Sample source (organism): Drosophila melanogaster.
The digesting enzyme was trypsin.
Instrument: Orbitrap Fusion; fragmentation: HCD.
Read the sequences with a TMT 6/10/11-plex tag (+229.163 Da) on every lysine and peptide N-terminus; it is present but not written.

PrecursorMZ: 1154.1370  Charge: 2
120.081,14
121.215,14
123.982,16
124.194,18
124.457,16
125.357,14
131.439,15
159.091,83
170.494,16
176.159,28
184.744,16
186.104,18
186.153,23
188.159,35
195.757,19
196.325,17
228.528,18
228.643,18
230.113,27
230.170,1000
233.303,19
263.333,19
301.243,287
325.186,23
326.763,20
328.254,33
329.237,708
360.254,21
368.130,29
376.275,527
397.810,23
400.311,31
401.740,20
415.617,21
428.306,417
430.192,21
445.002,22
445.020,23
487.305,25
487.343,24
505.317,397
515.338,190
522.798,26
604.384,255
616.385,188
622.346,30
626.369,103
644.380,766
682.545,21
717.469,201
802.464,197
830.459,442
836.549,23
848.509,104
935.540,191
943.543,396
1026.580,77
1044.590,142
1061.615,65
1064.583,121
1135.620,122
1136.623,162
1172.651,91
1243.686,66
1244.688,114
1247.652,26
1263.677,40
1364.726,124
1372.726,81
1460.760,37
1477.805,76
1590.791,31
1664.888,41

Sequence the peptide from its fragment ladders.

Precursor at m/z 1154.1370 and 2+, hence neutral mass 2306.259 Da.

In the y series, reading runs from the C-terminus and begins at water plus a proton (19.018):
y1 376.275: +357.257 = K(+229.16)
y2 505.317: +129.042 = E
y3 604.384: +99.067 = V
y4 717.469: +113.085 = L/I
y5 848.509: +131.040 = M
y6 935.540: +87.031 = S
y7 1064.583: +129.043 = E
y8 1135.620: +71.037 = A
y9 1263.677: +128.057 = Q
y10 1364.726: +101.049 = T
y11 1477.805: +113.079 = L/I
The last y ion falls 829.46 short of MH+, which corresponds to a stretch of undetermined residues

b series from the N-terminal end, starting value H+ (1.007):
b1 329.237: +328.230 = V with the terminal +229.16
b2 428.306: +99.069 = V
b3 515.338: +87.032 = S
b4 644.380: +129.042 = E
b5 830.459: +186.079 = W
b6 943.543: +113.084 = L/I
b7 1044.590: +101.047 = T
b8 1172.651: +128.061 = Q
b9 1243.686: +71.035 = A
b10 1372.726: +129.040 = E
b12 1590.791: +218.065 = possibly A + M(+15.99), or M + S

VVSEWLTQAESMLVEK is the matched peptide, and its calculated mass is 2306.260 Da. The masses do not tell L from I, so that choice is not read from the ladders.

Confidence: 99%
Assigned peaks:
- 159.091: immonium W
- 230.113: int(TQ)
- 230.170: cleaved tag
- 301.243: a_1
- 329.237: b_1
- 376.275: y_1
- 400.311: a_2
- 428.306: b_2
- 430.192: int(TQAE)
- 487.305: y_2-H2O
- 487.343: a_3
- 505.317: y_2
- 515.338: b_3
- 604.384: y_3
- 616.385: a_4
- 626.369: b_4-H2O
- 644.380: b_4
- 717.469: y_4
- 802.464: a_5
- 830.459: b_5
- 848.509: y_5
- 935.540: y_6
- 943.543: b_6
- 1026.580: b_7-H2O
- 1044.590: b_7
- 1064.583: y_7
- 1135.620: y_8
- 1136.623: y_8 iso1
- 1172.651: b_8
- 1243.686: b_9
- 1263.677: y_9
- 1364.726: y_10
- 1372.726: b_10
- 1477.805: y_11
- 1590.791: b_12